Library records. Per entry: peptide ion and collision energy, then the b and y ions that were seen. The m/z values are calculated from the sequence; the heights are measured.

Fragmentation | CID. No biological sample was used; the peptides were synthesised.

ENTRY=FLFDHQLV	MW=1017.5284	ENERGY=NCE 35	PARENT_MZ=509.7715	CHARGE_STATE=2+
m/z	intensità	assegnazione
901.457	30.8	b7
871.467	1.9	y7
788.373	7.7	b6
758.383	100.0	y6
611.315	11.5	y5
496.288	5.8	y4
451.232	53.8	b7++
436.237	1.9	y7++
408.228	9.6	b3
394.690	3.8	b6++
379.695	13.5	y6++
261.160	44.2	b2
248.648	3.8	y4++
END

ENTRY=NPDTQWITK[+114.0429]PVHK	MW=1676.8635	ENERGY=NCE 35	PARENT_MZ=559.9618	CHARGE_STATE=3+
m/z	intensità	assegnazione
936.562	3.7	y7
855.400	7.4	b7
823.478	51.9	y6
782.418	33.3	y12++
766.386	18.5	b12++
742.315	22.2	b6
733.891	100.0	y11++
722.431	18.5	y5
676.378	81.5	y10++
625.854	11.1	y9++
599.796	3.7	b9++
480.293	81.5	y4
468.785	25.9	y7++
428.178	7.4	b4
412.243	59.3	y6++
383.240	7.4	y3
361.719	11.1	y5++
327.130	3.7	b3
284.172	3.7	y2
240.650	3.7	y4++
212.103	7.4	b2
END

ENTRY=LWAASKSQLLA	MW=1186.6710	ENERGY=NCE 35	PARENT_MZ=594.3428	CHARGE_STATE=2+
m/z	intensità	assegnazione
985.547	24.0	b9
888.515	54.0	y9
872.462	9.0	b8
817.478	16.0	y8
746.441	20.0	y7
744.404	3.0	b7
659.409	6.0	y6
657.372	12.0	b6
549.819	100.0	b10++
537.801	7.0	y10++
531.314	7.0	y5
529.277	11.0	b5
493.277	31.0	b9++
442.245	17.0	b4
371.208	15.0	b3
330.208	7.0	y6++
329.190	3.0	b6++
316.223	3.0	y3
300.171	30.0	b2
203.139	8.0	y2
END

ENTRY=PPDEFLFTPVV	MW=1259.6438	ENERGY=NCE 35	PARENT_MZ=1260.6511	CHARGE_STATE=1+
m/z	intensità	assegnazione
1143.572	33.3	b10
1044.504	2.8	b9
947.451	100.0	b8
846.403	56.9	b7
699.335	31.9	b6
586.251	25.0	b5
439.182	23.6	b4
END

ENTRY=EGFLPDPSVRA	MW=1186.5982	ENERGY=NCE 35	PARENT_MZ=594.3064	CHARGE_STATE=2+
m/z	intensità	assegnazione
942.457	1.0	b9
854.473	8.0	y8
741.389	100.0	y7
659.304	4.0	b6
644.336	3.0	y6
549.783	2.0	b10++
544.277	1.0	b5
529.309	23.0	y5
501.274	2.0	y9++
447.224	11.0	b4
427.740	8.0	y8++
371.198	8.0	y7++
334.140	16.0	b3
246.156	2.0	y2
END